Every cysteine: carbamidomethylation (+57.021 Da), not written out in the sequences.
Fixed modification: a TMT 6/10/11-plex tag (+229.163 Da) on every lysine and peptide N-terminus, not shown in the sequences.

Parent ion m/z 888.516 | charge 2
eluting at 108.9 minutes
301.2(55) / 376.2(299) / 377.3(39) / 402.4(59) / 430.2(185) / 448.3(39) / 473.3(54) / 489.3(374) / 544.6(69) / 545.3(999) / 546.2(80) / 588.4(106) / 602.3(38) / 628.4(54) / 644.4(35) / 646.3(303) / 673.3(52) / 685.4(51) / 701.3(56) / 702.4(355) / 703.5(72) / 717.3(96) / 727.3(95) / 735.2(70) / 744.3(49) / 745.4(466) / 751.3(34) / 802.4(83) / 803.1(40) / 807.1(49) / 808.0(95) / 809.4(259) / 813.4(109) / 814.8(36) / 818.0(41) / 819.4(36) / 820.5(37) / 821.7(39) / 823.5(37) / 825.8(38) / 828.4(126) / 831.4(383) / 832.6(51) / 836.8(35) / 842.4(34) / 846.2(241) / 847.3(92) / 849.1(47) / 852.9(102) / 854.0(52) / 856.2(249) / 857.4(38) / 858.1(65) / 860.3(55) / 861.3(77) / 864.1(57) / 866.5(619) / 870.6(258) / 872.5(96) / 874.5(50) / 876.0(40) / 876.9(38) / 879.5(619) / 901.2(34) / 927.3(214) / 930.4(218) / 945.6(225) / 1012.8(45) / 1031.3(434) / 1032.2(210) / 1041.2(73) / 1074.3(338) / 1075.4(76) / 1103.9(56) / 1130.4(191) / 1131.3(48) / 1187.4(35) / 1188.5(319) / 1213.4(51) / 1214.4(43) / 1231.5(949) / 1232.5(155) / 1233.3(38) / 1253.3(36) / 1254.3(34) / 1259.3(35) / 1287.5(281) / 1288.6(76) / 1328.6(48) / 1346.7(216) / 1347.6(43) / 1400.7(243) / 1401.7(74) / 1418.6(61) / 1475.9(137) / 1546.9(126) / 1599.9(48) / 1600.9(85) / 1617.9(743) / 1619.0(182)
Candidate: AEDTVTVENVLK
Assignment confidence: very high
Molecular formula: C72[13C]8H136N16[15N]2O26
Matched intensity: 66%
Bonds covered: 11 of 11
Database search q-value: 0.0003
Organism: Homo sapiens
Neutral mass: 1775.017 Da
Fragment assignments: 376.2: y1; 489.3: y2; 588.4: y3; 702.4: y4; 831.4: y5; 930.4: y6; 1031.3: y7; 1130.4: y8; 1231.5: y9; 1346.7: y10; 1475.9: y11; 301.2: b1; 430.2: b2; 545.3: b3; 646.3: b4; 745.4: b5; 846.2: b6; 945.6: b7; 1074.3: b8; 1188.5: b9; 1287.5: b10; 1400.7: b11; 685.4: y4-NH3; 813.4: y5-H2O; 1328.6: y10-H2O; 628.4: b4-H2O; 727.3: b5-H2O; 828.4: b6-H2O; 927.3: b7-H2O; 717.3: a5; 879.5: precursor-H2O++; 377.3: y1 isotope; 546.2: b3 isotope; 703.5: y4 isotope; 832.6: y5 isotope; 847.3: b6 isotope; 1032.2: y7 isotope; 1075.4: b8 isotope; 1131.3: y8 isotope; 1232.5: y9 isotope; 1288.6: b10 isotope; 1347.6: y10 isotope; 1401.7: b11 isotope

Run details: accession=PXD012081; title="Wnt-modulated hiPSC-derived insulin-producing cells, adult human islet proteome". Source species: Homo sapiens. The sample: run type: fraction series; material: hiPSC-derived pancreatic endocrine cells and adult pancreatic islets (mixed in TMT pool); extract: basic pH reversed-phase peptide fraction. Digested with trypsin. MS/MS on Orbitrap Fusion, fragmentation by CID. Low-resolution MS/MS; allow 0.5 m/z on fragment masses.